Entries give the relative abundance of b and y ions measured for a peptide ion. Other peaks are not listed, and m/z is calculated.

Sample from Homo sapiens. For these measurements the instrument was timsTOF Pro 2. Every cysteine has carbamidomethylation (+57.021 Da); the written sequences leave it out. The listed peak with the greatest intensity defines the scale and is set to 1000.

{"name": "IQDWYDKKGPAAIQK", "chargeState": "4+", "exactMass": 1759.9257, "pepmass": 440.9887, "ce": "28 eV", "data": [
  {"Mz": 242.150, "rel": 50, "annotation": "b(2)"},
  {"Mz": 388.255, "rel": 620, "annotation": "y(3)"},
  {"Mz": 459.293, "rel": 390, "annotation": "y(4)"},
  {"Mz": 470.801, "rel": 1000, "annotation": "y(9)++"},
  {"Mz": 530.330, "rel": 550, "annotation": "y(5)"},
  {"Mz": 543.256, "rel": 865, "annotation": "b(4)"},
  {"Mz": 567.783, "rel": 645, "annotation": "b(9)++"},
  {"Mz": 609.846, "rel": 660, "annotation": "y(11)++"},
  {"Mz": 627.382, "rel": 375, "annotation": "y(6)"},
  {"Mz": 684.404, "rel": 655, "annotation": "y(7)"},
  {"Mz": 706.320, "rel": 395, "annotation": "b(5)"},
  {"Mz": 812.499, "rel": 335, "annotation": "y(8)"}
]}

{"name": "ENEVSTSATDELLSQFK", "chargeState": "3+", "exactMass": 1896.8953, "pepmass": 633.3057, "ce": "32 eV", "data": [
  {"Mz": 373.135, "rel": 564, "annotation": "b(3)"},
  {"Mz": 622.356, "rel": 353, "annotation": "y(5)"},
  {"Mz": 713.857, "rel": 1000, "annotation": "y(13)++"},
  {"Mz": 735.440, "rel": 635, "annotation": "y(6)"},
  {"Mz": 747.316, "rel": 532, "annotation": "b(7)"}
]}

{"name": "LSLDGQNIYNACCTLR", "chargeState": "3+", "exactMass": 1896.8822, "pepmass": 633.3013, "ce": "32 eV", "data": [
  {"Mz": 355.160, "rel": 133, "annotation": "y(5)++"},
  {"Mz": 389.251, "rel": 293, "annotation": "y(3)"},
  {"Mz": 429.234, "rel": 347, "annotation": "b(4)"},
  {"Mz": 447.700, "rel": 320, "annotation": "y(7)++"},
  {"Mz": 529.231, "rel": 313, "annotation": "y(8)++"},
  {"Mz": 549.281, "rel": 335, "annotation": "y(4)"},
  {"Mz": 614.314, "rel": 396, "annotation": "b(6)"},
  {"Mz": 709.312, "rel": 1000, "annotation": "y(5)"},
  {"Mz": 728.357, "rel": 291, "annotation": "b(7)"},
  {"Mz": 780.349, "rel": 315, "annotation": "y(6)"},
  {"Mz": 841.441, "rel": 229, "annotation": "b(8)"},
  {"Mz": 894.392, "rel": 222, "annotation": "y(7)"},
  {"Mz": 1057.455, "rel": 254, "annotation": "y(8)"}
]}

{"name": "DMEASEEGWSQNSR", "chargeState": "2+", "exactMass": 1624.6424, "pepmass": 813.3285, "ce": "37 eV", "data": [
  {"Mz": 247.075, "rel": 635, "annotation": "b(2)"},
  {"Mz": 376.117, "rel": 995, "annotation": "b(3)"},
  {"Mz": 376.194, "rel": 441, "annotation": "y(3)"},
  {"Mz": 447.154, "rel": 830, "annotation": "b(4)"},
  {"Mz": 504.252, "rel": 493, "annotation": "y(4)"},
  {"Mz": 534.186, "rel": 749, "annotation": "b(5)"},
  {"Mz": 591.284, "rel": 1000, "annotation": "y(5)"},
  {"Mz": 777.364, "rel": 659, "annotation": "y(6)"},
  {"Mz": 792.272, "rel": 583, "annotation": "b(7)"},
  {"Mz": 834.385, "rel": 621, "annotation": "y(7)"},
  {"Mz": 963.428, "rel": 407, "annotation": "y(8)"},
  {"Mz": 1092.470, "rel": 479, "annotation": "y(9)"},
  {"Mz": 1179.503, "rel": 389, "annotation": "y(10)"},
  {"Mz": 1250.540, "rel": 427, "annotation": "y(11)"},
  {"Mz": 1379.582, "rel": 308, "annotation": "y(12)"}
]}

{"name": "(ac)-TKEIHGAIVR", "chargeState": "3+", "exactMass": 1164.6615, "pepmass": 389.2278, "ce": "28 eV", "data": [
  {"Mz": 326.698, "rel": 125, "annotation": "y(6)++"},
  {"Mz": 446.748, "rel": 105, "annotation": "b(8)++"},
  {"Mz": 458.309, "rel": 221, "annotation": "y(4)"},
  {"Mz": 515.330, "rel": 1000, "annotation": "y(5)"},
  {"Mz": 651.346, "rel": 140, "annotation": "b(5)"},
  {"Mz": 652.389, "rel": 299, "annotation": "y(6)"}
]}

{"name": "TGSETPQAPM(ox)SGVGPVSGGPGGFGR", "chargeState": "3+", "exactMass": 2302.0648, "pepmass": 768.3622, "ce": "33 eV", "data": [
  {"Mz": 232.140, "rel": 139, "annotation": "y(2)"},
  {"Mz": 246.108, "rel": 434, "annotation": "b(3)"},
  {"Mz": 375.151, "rel": 198, "annotation": "b(4)"},
  {"Mz": 436.230, "rel": 337, "annotation": "y(4)"},
  {"Mz": 476.199, "rel": 474, "annotation": "b(5)"},
  {"Mz": 493.252, "rel": 280, "annotation": "y(5)"},
  {"Mz": 494.254, "rel": 575, "annotation": "y(11)++"},
  {"Mz": 522.765, "rel": 326, "annotation": "y(12)++"},
  {"Mz": 572.299, "rel": 344, "annotation": "y(13)++"},
  {"Mz": 573.251, "rel": 137, "annotation": "b(6)"},
  {"Mz": 590.305, "rel": 317, "annotation": "y(6)"},
  {"Mz": 644.326, "rel": 242, "annotation": "y(15)++"},
  {"Mz": 647.326, "rel": 196, "annotation": "y(7)"},
  {"Mz": 701.310, "rel": 405, "annotation": "b(7)"},
  {"Mz": 704.347, "rel": 319, "annotation": "y(8)"},
  {"Mz": 717.843, "rel": 51, "annotation": "y(16)++"},
  {"Mz": 766.370, "rel": 709, "annotation": "y(17)++"},
  {"Mz": 772.347, "rel": 736, "annotation": "b(8)"},
  {"Mz": 791.379, "rel": 1000, "annotation": "y(9)"},
  {"Mz": 801.888, "rel": 68, "annotation": "y(18)++"},
  {"Mz": 890.448, "rel": 159, "annotation": "y(10)"},
  {"Mz": 914.444, "rel": 249, "annotation": "y(20)++"},
  {"Mz": 987.501, "rel": 421, "annotation": "y(11)"},
  {"Mz": 1016.435, "rel": 256, "annotation": "b(10)"},
  {"Mz": 1044.522, "rel": 260, "annotation": "y(12)"},
  {"Mz": 1103.467, "rel": 207, "annotation": "b(11)"},
  {"Mz": 1143.591, "rel": 438, "annotation": "y(13)"},
  {"Mz": 1200.612, "rel": 128, "annotation": "y(14)"},
  {"Mz": 1259.557, "rel": 187, "annotation": "b(13)"},
  {"Mz": 1316.579, "rel": 333, "annotation": "b(14)"}
]}

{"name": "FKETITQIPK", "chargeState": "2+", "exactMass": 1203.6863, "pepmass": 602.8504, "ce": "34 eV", "data": [
  {"Mz": 244.166, "rel": 963, "annotation": "y(2)"},
  {"Mz": 276.171, "rel": 491, "annotation": "b(2)"},
  {"Mz": 357.250, "rel": 374, "annotation": "y(3)"},
  {"Mz": 405.213, "rel": 393, "annotation": "b(3)"},
  {"Mz": 485.308, "rel": 414, "annotation": "y(4)"},
  {"Mz": 506.261, "rel": 402, "annotation": "b(4)"},
  {"Mz": 586.356, "rel": 307, "annotation": "y(5)"},
  {"Mz": 619.345, "rel": 341, "annotation": "b(5)"},
  {"Mz": 699.440, "rel": 215, "annotation": "y(6)"},
  {"Mz": 720.393, "rel": 313, "annotation": "b(6)"},
  {"Mz": 800.488, "rel": 433, "annotation": "y(7)"},
  {"Mz": 848.451, "rel": 362, "annotation": "b(7)"},
  {"Mz": 929.530, "rel": 1000, "annotation": "y(8)"},
  {"Mz": 961.535, "rel": 209, "annotation": "b(8)"}
]}

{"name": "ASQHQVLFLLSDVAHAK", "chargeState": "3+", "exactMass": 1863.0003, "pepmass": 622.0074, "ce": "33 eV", "data": [
  {"Mz": 218.150, "rel": 326, "annotation": "y(2)"},
  {"Mz": 355.209, "rel": 399, "annotation": "y(3)"},
  {"Mz": 382.706, "rel": 698, "annotation": "b(7)++"},
  {"Mz": 424.194, "rel": 521, "annotation": "b(4)"},
  {"Mz": 426.246, "rel": 256, "annotation": "y(4)"},
  {"Mz": 456.240, "rel": 472, "annotation": "b(8)++"},
  {"Mz": 477.274, "rel": 575, "annotation": "y(9)++"},
  {"Mz": 512.782, "rel": 525, "annotation": "b(9)++"},
  {"Mz": 525.314, "rel": 419, "annotation": "y(5)"},
  {"Mz": 552.253, "rel": 631, "annotation": "b(5)"},
  {"Mz": 640.341, "rel": 349, "annotation": "y(6)"},
  {"Mz": 651.321, "rel": 864, "annotation": "b(6)"},
  {"Mz": 670.354, "rel": 345, "annotation": "b(12)++"},
  {"Mz": 727.373, "rel": 1000, "annotation": "y(7)"},
  {"Mz": 764.405, "rel": 791, "annotation": "b(7)"},
  {"Mz": 789.444, "rel": 435, "annotation": "y(14)++"},
  {"Mz": 840.457, "rel": 724, "annotation": "y(8)"},
  {"Mz": 911.473, "rel": 312, "annotation": "b(8)"},
  {"Mz": 953.541, "rel": 246, "annotation": "y(9)"},
  {"Mz": 1024.557, "rel": 246, "annotation": "b(9)"},
  {"Mz": 1100.610, "rel": 355, "annotation": "y(10)"}
]}